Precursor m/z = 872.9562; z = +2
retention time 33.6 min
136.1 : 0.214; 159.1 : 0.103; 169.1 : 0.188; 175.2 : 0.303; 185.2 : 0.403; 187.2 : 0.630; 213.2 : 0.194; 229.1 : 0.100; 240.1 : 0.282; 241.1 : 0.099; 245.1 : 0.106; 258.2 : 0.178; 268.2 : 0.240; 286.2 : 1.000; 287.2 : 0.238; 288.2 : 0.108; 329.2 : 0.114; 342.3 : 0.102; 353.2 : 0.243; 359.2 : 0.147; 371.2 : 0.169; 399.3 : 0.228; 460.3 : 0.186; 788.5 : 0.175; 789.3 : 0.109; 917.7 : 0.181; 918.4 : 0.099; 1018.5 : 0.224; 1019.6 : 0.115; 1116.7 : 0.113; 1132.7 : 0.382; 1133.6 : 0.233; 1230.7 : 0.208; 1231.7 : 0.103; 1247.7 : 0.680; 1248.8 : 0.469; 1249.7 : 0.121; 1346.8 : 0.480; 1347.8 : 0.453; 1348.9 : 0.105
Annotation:
175.2,y1
288.2,y2
359.2,y3
460.3,y4
788.5,y7
917.7,y8
1018.5,y9
1132.7,y10
1247.7,y11
1346.8,y12
187.2,b2
286.2,b3
399.3,b4
342.3,y3-17
1230.7,y11-17
169.1,b2-18
268.2,b3-18
159.1,a2
258.2,a3
371.2,a4
1019.6,y9 isotope
1133.6,y10 isotope
1231.7,y11-17 isotope
1248.8,y11 isotope
1347.8,y12 isotope
Top candidate: EGVIVDNTETNLTALR (99%)
Modified residues: none
Precursor mass error: -1.4 ppm
Backbone bonds with an ion: 12 of 15
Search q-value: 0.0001
From protein: Pre-mRNA-splicing factor CWC22 homolog (LOC724331, A0A7M7MWM6)
Protein positions: 439-454
Measured neutral mass: 1743.898 Da

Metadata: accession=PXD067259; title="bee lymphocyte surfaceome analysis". The sample analysed here came from Apis mellifera. Sample details: material: hemocytes; extract: cell-surface tryptic shaving peptides. The peptides result from digestion with trypsin. How were the spectra acquired? On Orbitrap Exploris 240, using HCD. Low-resolution MS/MS; allow 0.5 m/z on fragment masses.